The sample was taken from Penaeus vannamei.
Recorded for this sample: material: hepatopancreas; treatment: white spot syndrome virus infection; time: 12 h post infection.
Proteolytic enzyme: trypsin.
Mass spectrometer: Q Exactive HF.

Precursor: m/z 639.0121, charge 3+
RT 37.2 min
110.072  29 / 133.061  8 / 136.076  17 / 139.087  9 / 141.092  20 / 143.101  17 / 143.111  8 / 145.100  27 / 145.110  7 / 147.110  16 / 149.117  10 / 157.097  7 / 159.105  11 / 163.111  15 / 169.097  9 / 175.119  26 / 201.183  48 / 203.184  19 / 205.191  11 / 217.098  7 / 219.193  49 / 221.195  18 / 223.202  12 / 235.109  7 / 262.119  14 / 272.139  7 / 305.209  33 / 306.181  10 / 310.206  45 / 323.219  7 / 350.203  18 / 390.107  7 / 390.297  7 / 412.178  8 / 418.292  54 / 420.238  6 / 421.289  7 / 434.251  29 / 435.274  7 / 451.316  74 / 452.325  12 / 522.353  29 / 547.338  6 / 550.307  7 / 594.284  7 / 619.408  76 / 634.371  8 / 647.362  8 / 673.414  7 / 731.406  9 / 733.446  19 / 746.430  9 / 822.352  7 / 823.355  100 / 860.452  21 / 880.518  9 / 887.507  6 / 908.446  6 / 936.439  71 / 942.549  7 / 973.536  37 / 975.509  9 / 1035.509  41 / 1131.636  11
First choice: (itraq8)-EC(cam)GGDLVFNPAK(itraq8)
P(correct): 99%
Next best: none in contention
Modifications: an iTRAQ 8-plex tag on the N-terminus, carbamidomethylation on C2 and an iTRAQ 8-plex tag on K12; Molecular formula: C70[13C]14H135N21[15N]2O25S; Matched intensity: 43%; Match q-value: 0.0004; Precursor neutral mass: 1914.014 Da; Order not shown by the fragments: G3-D5
Matched peaks: cleaved tag 305.209, y3++ 310.206, int. C(cam)GGD 390.107, b1+ 434.251, y1+ 451.316, y2+ 522.353, b2+ 594.284, y3+ 619.408, y4+ 733.446, b5+ 823.355, y5+ 880.518, a6+ 908.446, b6+ 936.439, b7+ 1035.509